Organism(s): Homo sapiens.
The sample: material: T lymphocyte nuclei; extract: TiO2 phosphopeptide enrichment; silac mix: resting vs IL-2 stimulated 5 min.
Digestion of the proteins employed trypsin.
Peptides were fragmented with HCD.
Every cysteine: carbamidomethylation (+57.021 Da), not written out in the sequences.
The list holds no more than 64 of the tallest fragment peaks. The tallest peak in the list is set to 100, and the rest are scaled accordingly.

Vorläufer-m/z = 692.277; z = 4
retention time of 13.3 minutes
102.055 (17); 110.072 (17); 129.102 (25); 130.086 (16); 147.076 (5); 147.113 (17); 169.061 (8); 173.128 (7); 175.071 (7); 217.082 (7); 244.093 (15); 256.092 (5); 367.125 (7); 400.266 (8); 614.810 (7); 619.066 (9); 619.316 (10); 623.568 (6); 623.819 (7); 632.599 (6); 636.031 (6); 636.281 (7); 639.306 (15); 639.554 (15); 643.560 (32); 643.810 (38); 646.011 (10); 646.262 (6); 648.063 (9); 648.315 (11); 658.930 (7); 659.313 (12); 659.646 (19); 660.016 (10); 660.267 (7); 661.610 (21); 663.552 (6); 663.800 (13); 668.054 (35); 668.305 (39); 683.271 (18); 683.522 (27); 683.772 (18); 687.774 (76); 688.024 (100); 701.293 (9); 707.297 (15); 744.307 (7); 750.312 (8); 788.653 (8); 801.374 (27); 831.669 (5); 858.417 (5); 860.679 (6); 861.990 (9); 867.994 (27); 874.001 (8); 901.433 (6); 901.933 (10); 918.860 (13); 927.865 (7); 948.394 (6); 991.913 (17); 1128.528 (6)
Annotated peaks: y1 +K at 147.11, y17(2+) at 948.39, y17(3+) at 632.60, y18(2+) +S at 991.91, y18(3+) at 661.61, y19(3+) +H at 707.30, y20(3+) +E at 750.31, y21(3+) +D at 788.65, y22(3+) +E at 831.67, y23(3+) +S at 860.68, y24(4+) +G at 660.02, b24(3+) at 874.00, y1-18 at 129.10, y1-17 at 130.09, y6-18 at 646.26, b2-18 at 169.06, b3-18 at 256.09, a1 at 102.06, parent-18(4+) at 687.77, parent-17(4+) at 688.02, immonium H at 110.07, y24(4+) 13C at 660.27
ID: EGSEDEHSGSESEREEGDRDEASDK (confidence 90%)
Species: Homo sapiens